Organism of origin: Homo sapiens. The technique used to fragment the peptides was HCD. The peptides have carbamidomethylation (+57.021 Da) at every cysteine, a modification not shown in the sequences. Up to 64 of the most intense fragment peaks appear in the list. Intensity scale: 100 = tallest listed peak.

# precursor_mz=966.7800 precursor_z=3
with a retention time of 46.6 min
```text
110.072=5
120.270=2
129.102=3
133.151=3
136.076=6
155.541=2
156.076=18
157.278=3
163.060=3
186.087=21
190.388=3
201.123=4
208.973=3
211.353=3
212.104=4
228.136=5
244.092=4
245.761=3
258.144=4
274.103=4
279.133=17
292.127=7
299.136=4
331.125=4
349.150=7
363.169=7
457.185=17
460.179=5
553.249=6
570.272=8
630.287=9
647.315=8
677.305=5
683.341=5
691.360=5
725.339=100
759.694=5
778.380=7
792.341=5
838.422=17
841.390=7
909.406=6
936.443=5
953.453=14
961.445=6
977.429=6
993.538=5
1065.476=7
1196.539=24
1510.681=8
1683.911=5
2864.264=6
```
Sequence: GQYQGLSQDPNSLSNLDQDLPNNMIH (prob. 90%)
Elemental formula: C121H188N36O45S
Theoretical neutral mass: 2897.3250 Da
Precursor mass error: -2.4 ppm
Matched intensity: 71%
Taxon: Homo sapiens
Order taken from the database: G1-Q2, Q4-L6, S7-D9, P10-L13, S14-L16, D17-Q18, P21-I25
Fragment annotation: 156.076 is y1, 725.339 is y6, 363.169 is y6^2, 838.422 is y7, 953.453 is y8, 1196.539 is y10, 1510.681 is y13, 961.445 is y17^2, 186.087 is b2, 349.150 is b3, 647.315 is b6, 977.429 is b9, 460.179 is b4-NH3, 630.287 is b6-NH3, 201.123 is internal-LS, 212.104 is internal-PN, 228.136 is internal-NL, 244.092 is internal-QD, 258.144 is internal-GLS, 292.127 is internal-QY, 299.136 is internal-PNS, 331.125 is internal-SQD, 457.185 is internal-PNNM, 570.272 is internal-PNNMI, 110.072 is imm(H), 136.076 is imm(Y)